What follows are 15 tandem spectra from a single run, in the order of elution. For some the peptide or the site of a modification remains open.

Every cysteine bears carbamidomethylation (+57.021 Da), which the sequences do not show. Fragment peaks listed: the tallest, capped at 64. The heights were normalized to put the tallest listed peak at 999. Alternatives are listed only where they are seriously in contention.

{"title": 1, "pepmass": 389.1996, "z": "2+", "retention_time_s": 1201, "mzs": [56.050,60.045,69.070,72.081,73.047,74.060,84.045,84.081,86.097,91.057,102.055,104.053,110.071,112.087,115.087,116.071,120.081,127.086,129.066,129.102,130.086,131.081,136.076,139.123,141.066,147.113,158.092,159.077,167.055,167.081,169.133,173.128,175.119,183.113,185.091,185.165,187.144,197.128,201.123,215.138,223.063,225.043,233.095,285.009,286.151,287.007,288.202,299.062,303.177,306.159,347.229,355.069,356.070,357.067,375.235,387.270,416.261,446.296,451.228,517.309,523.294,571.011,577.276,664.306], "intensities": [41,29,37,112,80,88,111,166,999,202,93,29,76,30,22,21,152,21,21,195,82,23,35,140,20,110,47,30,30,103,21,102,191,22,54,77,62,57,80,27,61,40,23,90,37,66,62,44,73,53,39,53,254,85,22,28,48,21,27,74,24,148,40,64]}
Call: unidentified
Neutral mass: 776.385 Da

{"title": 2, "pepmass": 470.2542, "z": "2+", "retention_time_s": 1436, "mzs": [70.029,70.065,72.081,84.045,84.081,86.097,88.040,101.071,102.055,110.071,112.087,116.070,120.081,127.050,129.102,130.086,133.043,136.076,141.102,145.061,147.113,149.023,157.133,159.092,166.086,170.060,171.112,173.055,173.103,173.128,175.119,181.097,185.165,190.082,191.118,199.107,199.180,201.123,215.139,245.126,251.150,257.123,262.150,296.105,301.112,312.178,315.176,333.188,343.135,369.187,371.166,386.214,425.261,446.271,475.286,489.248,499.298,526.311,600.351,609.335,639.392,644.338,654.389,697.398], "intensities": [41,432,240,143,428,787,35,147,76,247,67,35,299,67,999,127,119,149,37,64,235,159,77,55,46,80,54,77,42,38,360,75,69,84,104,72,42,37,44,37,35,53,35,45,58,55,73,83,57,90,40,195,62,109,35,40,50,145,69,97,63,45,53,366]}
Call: N[Deamidated]GQLTIHR, 0.85 or none of these, 0.15
Mods: deamidation on N1 | Matched intensity: 28% | Organism: Schistosoma mansoni | Neutral mass: 938.494 Da
Peak assignments: imm(L/I) (86.097), y1+ (175.119), imm(H) (110.071), imm(Q) (101.071), y4+ (526.311), imm(Q-NH3) (84.045), b2+ (173.055), imm(R-NH3) (112.087), a2+ (145.061), y5+ (639.392), y3+ (425.261), b3+ (301.112), y2+ (312.178), a1+ (88.040)

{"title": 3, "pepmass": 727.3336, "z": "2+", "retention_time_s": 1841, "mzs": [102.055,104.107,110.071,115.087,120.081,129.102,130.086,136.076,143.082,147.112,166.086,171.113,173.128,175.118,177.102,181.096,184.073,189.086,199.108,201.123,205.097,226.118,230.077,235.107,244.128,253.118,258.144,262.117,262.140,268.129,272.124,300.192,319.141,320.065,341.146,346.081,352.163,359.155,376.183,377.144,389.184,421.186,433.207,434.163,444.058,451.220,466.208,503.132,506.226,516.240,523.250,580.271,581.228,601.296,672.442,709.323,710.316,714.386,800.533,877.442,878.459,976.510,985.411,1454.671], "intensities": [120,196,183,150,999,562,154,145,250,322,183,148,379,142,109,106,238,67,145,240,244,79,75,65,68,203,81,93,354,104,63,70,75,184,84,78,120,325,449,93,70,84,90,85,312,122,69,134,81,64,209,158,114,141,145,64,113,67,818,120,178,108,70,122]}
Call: AAESEKNEGSPTSF, 0.80 or none of these, 0.20
Neutral mass: 1452.653 Da
Peak assignments: imm(F) (120.081), b4+ (359.155), b2+ (143.082), y2+ (253.118), y1+ (166.086), a2+ (115.087), y4+ (451.220), imm(E) (102.055), y4-H2O+ (433.207), b4-H2O+ (341.146), b8-H2O++ (421.186), a3+ (244.128), y2-H2O+ (235.107), b3+ (272.124)

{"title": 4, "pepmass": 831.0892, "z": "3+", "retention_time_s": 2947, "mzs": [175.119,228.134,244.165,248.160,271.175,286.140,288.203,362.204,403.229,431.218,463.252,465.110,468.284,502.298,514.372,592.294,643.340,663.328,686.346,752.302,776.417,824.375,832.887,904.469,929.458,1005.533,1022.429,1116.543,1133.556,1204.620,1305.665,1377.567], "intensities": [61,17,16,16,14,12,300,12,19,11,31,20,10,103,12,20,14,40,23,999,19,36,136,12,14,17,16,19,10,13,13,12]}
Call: KIQQ[Deamidated]VDTDKETAQTQLAETNTK, 0.40 or KIQ[Deamidated]QVDTDKETAQTQLAETNTK, 0.40 or none of these, 0.20
Same sequence; the site is what is uncertain.
Neutral mass: 2490.246 Da
Peak assignments (top candidate): y6+ (663.328), y4+ (463.252), y5+ (592.294), y7+ (776.417), y10-NH3+ (1116.543), y9+ (1005.533), y2+ (248.160), b8+ (929.458), y12+ (1305.665), y11+ (1204.620), y3+ (362.204), y8+ (904.469)

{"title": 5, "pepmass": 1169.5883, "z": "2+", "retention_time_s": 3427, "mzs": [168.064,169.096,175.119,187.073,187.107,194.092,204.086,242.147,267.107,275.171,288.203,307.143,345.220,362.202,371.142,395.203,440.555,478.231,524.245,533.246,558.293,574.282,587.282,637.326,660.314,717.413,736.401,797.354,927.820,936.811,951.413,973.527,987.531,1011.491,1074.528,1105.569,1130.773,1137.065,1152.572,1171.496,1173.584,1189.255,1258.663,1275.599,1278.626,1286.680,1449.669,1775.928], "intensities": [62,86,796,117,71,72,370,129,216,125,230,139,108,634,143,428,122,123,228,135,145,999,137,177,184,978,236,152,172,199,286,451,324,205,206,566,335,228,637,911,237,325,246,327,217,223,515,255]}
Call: KLHEDLSHNVLVTM[Oxidation]EPDSGAK selected as M+2, 0.90
Mods: oxidation on M14 | Matched intensity: 19% | Organism: Schistosoma mansoni | Neutral mass: 2337.162 Da (M+2 peak)
Peak assignments: y6+ (574.282), y4+ (362.202), y9+ (951.413), b6+ (736.401), b11+ (1286.680), b9+ (1074.528), y3+ (275.171)

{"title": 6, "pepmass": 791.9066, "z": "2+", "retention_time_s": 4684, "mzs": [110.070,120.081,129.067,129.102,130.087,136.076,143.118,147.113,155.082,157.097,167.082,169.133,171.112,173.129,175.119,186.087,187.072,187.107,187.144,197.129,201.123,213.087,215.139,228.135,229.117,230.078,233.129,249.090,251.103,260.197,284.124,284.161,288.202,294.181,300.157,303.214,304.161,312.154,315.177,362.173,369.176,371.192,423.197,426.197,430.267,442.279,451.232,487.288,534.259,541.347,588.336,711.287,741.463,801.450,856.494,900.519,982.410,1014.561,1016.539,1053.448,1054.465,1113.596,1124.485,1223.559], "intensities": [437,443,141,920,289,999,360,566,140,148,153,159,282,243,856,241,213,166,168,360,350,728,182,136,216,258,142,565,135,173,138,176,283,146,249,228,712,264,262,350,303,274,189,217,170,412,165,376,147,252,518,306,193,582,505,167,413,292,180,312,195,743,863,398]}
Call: ADAPDVNVNVTGPSVK, 0.99
Mods: none | Matched intensity: 19% | Organism: Schistosoma mansoni | Neutral mass: 1581.799 Da
Peak assignments: y1-H2O+ (129.102), y8+ (801.450), y1+ (147.113), y6+ (588.336), y5+ (487.288), y10+ (1014.561), y1-NH3+ (130.087), b2+ (187.072), y4+ (430.267), y9+ (900.519)

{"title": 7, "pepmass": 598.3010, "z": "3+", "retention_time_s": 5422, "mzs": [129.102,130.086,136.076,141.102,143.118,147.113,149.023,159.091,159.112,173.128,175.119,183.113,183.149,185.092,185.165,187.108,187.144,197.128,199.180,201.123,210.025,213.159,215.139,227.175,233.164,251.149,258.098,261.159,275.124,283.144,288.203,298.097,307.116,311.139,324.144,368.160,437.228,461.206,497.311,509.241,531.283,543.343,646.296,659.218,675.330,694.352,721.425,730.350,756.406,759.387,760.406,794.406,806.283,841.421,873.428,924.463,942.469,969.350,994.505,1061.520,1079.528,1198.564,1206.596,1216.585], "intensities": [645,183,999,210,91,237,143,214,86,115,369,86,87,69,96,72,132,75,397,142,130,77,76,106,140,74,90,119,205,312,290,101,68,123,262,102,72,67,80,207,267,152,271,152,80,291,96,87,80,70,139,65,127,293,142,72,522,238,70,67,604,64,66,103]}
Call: KFYFGLYNIHCTTK selected as M+1, 0.95
Mods: only the fixed ones | Matched intensity: 27% | Organism: Schistosoma mansoni | Neutral mass: 1791.881 Da (M+1 peak)
Peak assignments: imm(Y) (136.076), y1-H2O+ (129.102), y5+ (646.296), y1+ (147.113), y4+ (509.241), y1-NH3+ (130.086), y7+ (873.428), internal YFG (368.160), b6+ (756.406), y6+ (759.387), y10+ (1206.596)

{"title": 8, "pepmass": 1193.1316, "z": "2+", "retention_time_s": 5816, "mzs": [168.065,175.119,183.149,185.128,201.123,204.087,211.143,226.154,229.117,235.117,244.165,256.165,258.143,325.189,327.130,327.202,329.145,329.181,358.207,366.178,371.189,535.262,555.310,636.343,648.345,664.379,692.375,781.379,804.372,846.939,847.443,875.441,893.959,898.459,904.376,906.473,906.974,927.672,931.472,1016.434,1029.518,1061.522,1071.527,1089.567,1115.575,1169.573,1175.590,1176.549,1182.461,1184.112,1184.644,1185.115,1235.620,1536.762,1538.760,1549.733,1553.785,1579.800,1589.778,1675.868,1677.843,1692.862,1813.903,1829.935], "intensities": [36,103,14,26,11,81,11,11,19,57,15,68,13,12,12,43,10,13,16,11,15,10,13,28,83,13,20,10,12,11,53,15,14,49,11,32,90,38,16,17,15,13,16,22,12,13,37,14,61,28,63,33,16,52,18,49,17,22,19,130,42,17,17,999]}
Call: AIAAIDHPSNVYAIGSRPFTQR selected as M+1, 0.90
Mods: none | Matched intensity: 67% | Organism: Schistosoma mansoni | Neutral mass: 2384.249 Da (M+1 peak)
Peak assignments: y16+ (1829.935), y15-NH3+ (1675.868), y1+ (175.119), y16-H2O++ M+1 (906.974), y5+ (648.345), b3+ (256.165), internal HP (235.117), y15++ M+1 (847.443), b4+ (327.202), y16-H2O++ (906.473), precursor-NH3++ (1184.112), b2+ (185.128), b11+ (1089.567), b7+ (692.375), internal ID (229.117), y15+ (1692.862), y8-NH3+ (931.472), y18++ (1029.518), internal AAID (371.189), b6+ (555.310), internal IGS (258.143), a7+ (664.379), internal AIGS (329.181), internal ID-CO (201.123), y15++ (846.939), internal IDH (366.178)

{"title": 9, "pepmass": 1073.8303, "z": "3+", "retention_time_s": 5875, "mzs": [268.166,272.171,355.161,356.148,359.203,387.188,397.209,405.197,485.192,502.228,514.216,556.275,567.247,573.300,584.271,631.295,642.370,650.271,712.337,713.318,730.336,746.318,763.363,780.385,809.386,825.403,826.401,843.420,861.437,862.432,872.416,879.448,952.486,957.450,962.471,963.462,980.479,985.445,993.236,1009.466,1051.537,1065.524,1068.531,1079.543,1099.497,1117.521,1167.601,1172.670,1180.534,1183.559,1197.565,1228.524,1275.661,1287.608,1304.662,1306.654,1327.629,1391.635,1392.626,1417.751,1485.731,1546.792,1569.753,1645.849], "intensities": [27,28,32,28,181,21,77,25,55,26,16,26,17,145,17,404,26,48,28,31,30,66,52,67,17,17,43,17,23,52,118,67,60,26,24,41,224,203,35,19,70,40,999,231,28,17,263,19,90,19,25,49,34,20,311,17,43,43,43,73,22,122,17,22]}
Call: QICQHIVGM[Oxidation]NPNPGLESVENPAADPEEEK selected as M+1, 0.90
Mods: oxidation on M9 | Matched intensity: 29% | Organism: Schistosoma mansoni | Neutral mass: 3218.469 Da (M+1 peak)
Peak assignments: y5+ (631.295), y9+ (985.445), b10-NH3+ (1180.534), internal PGLE (397.209), b6+ (780.385), b7+ (879.448), y6+ (746.318), b6-NH3+ (763.363), b7-NH3+ (862.432), y11+ (1228.524), b5-NH3+ (650.271), b12-NH3+ M+1 (1392.626), b12-NH3+ (1391.635), internal PAAD (355.161), y10+ (1099.497), internal PGL (268.166), b10+ (1197.565), y3+ (405.197), b7-H2O+ (861.437), y3-H2O+ (387.188), b20++ (1117.521)

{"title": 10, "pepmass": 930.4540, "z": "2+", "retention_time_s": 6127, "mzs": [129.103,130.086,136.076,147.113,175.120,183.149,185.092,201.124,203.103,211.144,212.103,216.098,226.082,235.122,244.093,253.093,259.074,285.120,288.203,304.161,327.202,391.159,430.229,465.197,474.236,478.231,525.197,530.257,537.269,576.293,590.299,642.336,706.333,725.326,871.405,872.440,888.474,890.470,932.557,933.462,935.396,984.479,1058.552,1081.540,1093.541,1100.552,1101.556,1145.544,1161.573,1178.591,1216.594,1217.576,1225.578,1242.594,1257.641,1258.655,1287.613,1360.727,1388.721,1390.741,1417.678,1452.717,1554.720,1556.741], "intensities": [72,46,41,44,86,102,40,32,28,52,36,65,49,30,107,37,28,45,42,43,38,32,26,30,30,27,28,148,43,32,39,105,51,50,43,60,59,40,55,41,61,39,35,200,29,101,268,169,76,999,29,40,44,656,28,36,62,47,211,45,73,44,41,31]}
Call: not identified
Neutral mass: 1858.893 Da

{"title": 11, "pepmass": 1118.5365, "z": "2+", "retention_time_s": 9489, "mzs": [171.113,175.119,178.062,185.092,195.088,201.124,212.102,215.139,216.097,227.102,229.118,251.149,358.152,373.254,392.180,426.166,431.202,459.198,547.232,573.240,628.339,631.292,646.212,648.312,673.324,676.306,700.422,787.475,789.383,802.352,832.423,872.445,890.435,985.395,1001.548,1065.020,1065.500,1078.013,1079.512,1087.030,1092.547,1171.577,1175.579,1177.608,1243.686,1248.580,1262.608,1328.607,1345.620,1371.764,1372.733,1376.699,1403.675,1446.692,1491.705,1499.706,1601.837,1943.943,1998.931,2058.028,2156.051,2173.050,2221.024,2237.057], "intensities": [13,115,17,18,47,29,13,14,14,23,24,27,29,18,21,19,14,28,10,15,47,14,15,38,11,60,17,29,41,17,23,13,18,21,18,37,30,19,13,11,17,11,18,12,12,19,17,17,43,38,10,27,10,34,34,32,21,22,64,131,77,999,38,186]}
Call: YDFLHITPPMCCPEILTK selected as M+1, 0.90
Mods: only the fixed ones | Matched intensity: 11% | Organism: Schistosoma mansoni | Neutral mass: 2235.058 Da (M+1 peak)
Peak assignments: b5+ (676.306), y11+ (1345.620), b6+ (789.383), a5+ (648.312), y12+ (1446.692), b3+ (426.166), y10+ (1248.580), b7+ (890.435), y6+ (700.422), y11-NH3+ (1328.607), b7-H2O+ (872.445), y11++ (673.324)

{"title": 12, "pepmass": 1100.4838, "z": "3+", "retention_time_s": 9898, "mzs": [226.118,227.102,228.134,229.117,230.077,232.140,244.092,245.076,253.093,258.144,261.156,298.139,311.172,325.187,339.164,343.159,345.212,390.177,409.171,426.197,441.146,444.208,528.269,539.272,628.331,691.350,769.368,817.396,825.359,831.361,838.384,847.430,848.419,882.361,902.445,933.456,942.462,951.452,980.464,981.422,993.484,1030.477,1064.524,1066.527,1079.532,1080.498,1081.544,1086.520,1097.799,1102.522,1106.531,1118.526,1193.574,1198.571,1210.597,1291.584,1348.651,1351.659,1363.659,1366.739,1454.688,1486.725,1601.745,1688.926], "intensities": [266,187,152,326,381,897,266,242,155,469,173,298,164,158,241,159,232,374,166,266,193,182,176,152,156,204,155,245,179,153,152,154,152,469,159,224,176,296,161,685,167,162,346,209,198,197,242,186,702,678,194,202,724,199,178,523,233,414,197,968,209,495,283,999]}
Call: SGIYSDTDCEGTLDALDHGVLVVGYGEEN[Deamidated]GR, 0.90
Mods: deamidation on N29 | Matched intensity: 23% | Organism: Schistosoma mansoni | Neutral mass: 3298.430 Da
Peak assignments: y2+ (232.140), y11+ (1193.574), y9+ (981.422), y14+ (1486.725), b3+ (258.144), y8+ (882.361), y15+ (1601.745), y10+ (1080.498), y21++ (1086.520)

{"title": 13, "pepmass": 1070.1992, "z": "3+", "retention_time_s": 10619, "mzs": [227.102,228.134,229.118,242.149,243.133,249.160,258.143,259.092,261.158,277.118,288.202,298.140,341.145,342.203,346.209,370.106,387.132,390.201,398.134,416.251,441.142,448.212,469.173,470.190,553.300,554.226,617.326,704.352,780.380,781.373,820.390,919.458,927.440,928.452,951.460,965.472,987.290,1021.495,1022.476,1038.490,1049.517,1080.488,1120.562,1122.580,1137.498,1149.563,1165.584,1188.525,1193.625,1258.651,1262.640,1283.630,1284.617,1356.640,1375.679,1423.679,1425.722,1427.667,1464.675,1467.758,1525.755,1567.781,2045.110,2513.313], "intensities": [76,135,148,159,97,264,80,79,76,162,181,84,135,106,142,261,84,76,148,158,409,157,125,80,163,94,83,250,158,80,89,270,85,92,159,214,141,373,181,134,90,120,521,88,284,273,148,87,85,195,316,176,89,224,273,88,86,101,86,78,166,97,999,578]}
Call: GTHPVSLEEAVYLAGIQCQVQFGNYVAEK selected as M+1, 0.45 or GTHPVSLEEAVYLAGIQCQVQFGN[Deamidated]YVAEK, 0.15 or none of these, 0.40
Either deamidation, or the instrument picked a heavier isotope.
Neutral mass: 3207.576 Da (M+1 peak)
Peak assignments (top candidate): b11+ (1120.562), b10+ (1021.495), b12+ (1283.630), y7+ (780.380), y9-NH3+ (1038.490), y8+ (927.440), y2-H2O+ (258.143), b14+ (1467.758)

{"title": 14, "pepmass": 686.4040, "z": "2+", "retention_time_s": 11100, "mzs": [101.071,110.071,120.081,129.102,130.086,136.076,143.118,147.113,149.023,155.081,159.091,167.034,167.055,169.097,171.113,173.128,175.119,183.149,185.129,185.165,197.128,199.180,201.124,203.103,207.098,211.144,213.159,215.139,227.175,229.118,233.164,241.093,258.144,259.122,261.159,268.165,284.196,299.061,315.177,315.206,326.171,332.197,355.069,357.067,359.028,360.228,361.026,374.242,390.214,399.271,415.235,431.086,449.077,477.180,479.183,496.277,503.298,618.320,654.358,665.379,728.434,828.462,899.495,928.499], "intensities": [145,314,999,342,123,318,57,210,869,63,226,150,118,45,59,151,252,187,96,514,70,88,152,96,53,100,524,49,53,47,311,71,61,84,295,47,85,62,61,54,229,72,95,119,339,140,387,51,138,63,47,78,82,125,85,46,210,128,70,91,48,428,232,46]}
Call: VLFLAPIDLGWK, 0.99
Mods: none | Matched intensity: 42% | Organism: Schistosoma mansoni | Neutral mass: 1370.793 Da
Peak assignments: imm(F) (120.081), b2+ (213.159), a2+ (185.165), y7+ (828.462), y1-H2O+ (129.102), y8+ (899.495), internal PID (326.171), imm(W) (159.091), y4+ (503.298), y1+ (147.113), b3+ (360.228), y3+ (390.214), y5+ (618.320), y1-NH3+ (130.086), internal FLA (332.197), internal LFL (374.242), internal PIDLG (496.277)

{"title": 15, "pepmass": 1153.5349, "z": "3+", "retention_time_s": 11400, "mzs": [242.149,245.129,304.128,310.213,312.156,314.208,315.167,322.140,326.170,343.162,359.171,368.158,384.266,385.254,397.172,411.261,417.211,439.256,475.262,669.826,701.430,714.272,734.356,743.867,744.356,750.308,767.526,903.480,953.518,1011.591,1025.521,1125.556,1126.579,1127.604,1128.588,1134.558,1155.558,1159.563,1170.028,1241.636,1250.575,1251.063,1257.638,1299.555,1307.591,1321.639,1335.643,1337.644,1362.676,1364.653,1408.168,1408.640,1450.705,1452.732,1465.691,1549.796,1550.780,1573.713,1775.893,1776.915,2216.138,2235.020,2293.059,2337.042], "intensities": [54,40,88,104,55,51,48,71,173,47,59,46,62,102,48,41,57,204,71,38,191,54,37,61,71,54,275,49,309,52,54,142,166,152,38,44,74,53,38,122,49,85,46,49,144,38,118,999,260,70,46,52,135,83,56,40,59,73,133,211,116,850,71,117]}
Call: SLLTDDSINYTPFN[Deamidated]FEDEDDDEDIRIPIR, 0.25 or SLLTDDSIN[Deamidated]YTPFNFEDEDDDEDIRIPIR, 0.20 or SLLTDDSINYTPFNFEDEDDDEDIRIPIR selected as M+1, 0.20 or none of these, 0.35
Neutral mass: 3457.583 Da
Peak assignments (top candidate): y6+ (767.526), y21++ (1307.591), y10+ (1241.636), y19+ (2337.042), y3+ (385.254), y6++ (384.266), y8+ (1011.591), b3+ (314.208), y20++ (1250.575), y11-H2O++ (669.826), y12-H2O++ (734.356)

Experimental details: Biological source: Schistosoma mansoni. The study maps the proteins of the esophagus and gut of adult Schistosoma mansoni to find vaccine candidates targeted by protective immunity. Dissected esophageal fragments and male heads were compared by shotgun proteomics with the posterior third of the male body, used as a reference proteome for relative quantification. Sample conditions: material: male head; time: adult, 45 days after mouse infection; sex: male. Proteins were proteolysed with trypsin.